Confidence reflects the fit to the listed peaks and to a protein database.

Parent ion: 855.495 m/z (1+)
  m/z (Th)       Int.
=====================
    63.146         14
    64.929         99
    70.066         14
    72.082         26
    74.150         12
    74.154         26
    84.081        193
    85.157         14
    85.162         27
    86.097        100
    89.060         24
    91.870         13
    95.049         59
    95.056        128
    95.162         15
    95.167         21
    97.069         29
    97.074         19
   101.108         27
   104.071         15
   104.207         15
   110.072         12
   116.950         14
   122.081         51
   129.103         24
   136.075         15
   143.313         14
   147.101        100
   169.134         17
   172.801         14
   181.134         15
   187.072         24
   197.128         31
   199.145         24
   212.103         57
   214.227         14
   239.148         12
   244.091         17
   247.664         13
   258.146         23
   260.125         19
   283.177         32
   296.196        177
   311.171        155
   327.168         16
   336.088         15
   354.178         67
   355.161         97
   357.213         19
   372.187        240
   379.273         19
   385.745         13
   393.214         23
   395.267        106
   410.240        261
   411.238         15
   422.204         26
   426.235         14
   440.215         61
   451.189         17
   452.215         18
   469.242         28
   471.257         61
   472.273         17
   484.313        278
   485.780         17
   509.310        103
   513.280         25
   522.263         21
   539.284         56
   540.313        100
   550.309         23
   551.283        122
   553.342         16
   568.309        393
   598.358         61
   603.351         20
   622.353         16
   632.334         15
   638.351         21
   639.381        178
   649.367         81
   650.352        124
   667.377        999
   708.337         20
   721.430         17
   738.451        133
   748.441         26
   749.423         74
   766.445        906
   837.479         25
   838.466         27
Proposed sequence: KENPVVVA
Confidence: almost certain, 99%
Alternative assignments: none
PTMs: none | Explained intensity: 74% | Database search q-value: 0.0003 | Protein: AN1-type zinc finger protein 5 (ZFAND5, O76080) | Protein positions: 200-207 | Measured neutral mass: 854.488 Da
Peak assignments: 70.066 = immonium P; 72.082 = immonium V; 84.081 = immonium K-NH3; 101.108 = a(1); 169.134 = int. PV-CO; 197.128 = int. PV; 199.145 = int. VV; 212.103 = int. NP; 244.091 = int. EN; 258.146 = b(2); 296.196 = int. PVV; 311.171 = int. NPV; 372.187 = b(3); 395.267 = int. PVVV; 410.240 = int. NPVV; 440.215 = int. ENPV; 452.215 = b(4)-NH3; 469.242 = b(4); 484.313 = y(5); 540.313 = a(5); 551.283 = b(5)-NH3; 568.309 = b(5); 598.358 = y(6); 639.381 = a(6); 649.367 = b(6)-H2O; 650.352 = b(6)-NH3; 667.377 = b(6); 738.451 = a(7); 748.441 = b(7)-H2O; 749.423 = b(7)-NH3; 766.445 = b(7); 837.479 = precursor-H2O; 838.466 = precursor-NH3

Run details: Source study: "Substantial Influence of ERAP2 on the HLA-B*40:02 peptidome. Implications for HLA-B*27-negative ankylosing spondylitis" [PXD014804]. The origin of the sample is Homo sapiens. Experimental condition: strain: HMy2.C1R transfected with HLA-B*40:02; material: B lymphoblastoid cells; extract: HLA class I-bound peptides (W6/32 immunoaffinity, acid elution). No enzymatic digestion preceded the measurement of these peptides. Run on Q Exactive, fragmented with HCD.